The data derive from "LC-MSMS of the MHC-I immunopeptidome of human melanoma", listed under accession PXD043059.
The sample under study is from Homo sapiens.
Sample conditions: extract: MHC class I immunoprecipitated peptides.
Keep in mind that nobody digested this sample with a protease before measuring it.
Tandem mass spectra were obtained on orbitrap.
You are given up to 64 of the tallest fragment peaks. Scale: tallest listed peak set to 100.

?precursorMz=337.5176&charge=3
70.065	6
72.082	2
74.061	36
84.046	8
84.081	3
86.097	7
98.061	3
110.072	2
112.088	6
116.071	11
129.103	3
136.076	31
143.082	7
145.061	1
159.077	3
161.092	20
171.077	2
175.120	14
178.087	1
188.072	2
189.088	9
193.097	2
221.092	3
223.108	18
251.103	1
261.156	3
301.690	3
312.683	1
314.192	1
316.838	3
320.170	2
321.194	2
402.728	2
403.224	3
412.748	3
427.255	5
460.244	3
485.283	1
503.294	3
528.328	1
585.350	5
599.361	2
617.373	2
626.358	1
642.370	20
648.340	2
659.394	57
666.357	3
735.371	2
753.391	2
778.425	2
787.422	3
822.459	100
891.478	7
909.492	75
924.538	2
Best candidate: TSYGGTLRR, 99%
Formula: C42H71N15O14 | Cleavages seen: 5 of 8 | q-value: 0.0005 | Protein: PABIR family member 2 (PABIR2, Q7Z309) | Residues: 14-22
Fragment matches:
70.065	6 n/a
72.082	2 n/a
74.061	36 a1
84.046	8 n/a
84.081	3 n/a
86.097	7 imm(L/I)
98.061	3 n/a
110.072	2 n/a
112.088	6 imm(R-NH3)
116.071	11 n/a
129.103	3 n/a
136.076	31 imm(Y)
143.082	7 n/a
145.061	1 n/a
159.077	3 internal GT
161.092	20 a2
171.077	2 b2-H2O
175.120	14 y1
178.087	1 n/a
188.072	2 n/a
189.088	9 b2
193.097	2 internal YG-CO
221.092	3 internal YG
223.108	18 internal SY-CO
251.103	1 internal SY
261.156	3 n/a
301.690	3 y5^2
312.683	1 n/a
314.192	1 y2-NH3
316.838	3 n/a
320.170	2 n/a
321.194	2 y6-H2O^2
402.728	2 y7-H2O^2
403.224	3 y7-NH3^2
412.748	3 n/a
427.255	5 n/a
460.244	3 n/a
485.283	1 n/a
503.294	3 n/a
528.328	1 y4-NH3
585.350	5 y5-NH3
599.361	2 n/a
617.373	2 n/a
626.358	1 n/a
642.370	20 y6-NH3
648.340	2 n/a
659.394	57 y6
666.357	3 n/a
735.371	2 n/a
753.391	2 n/a
778.425	2 n/a
787.422	3 n/a
822.459	100 y7
891.478	7 y8-H2O
909.492	75 y8
924.538	2 n/a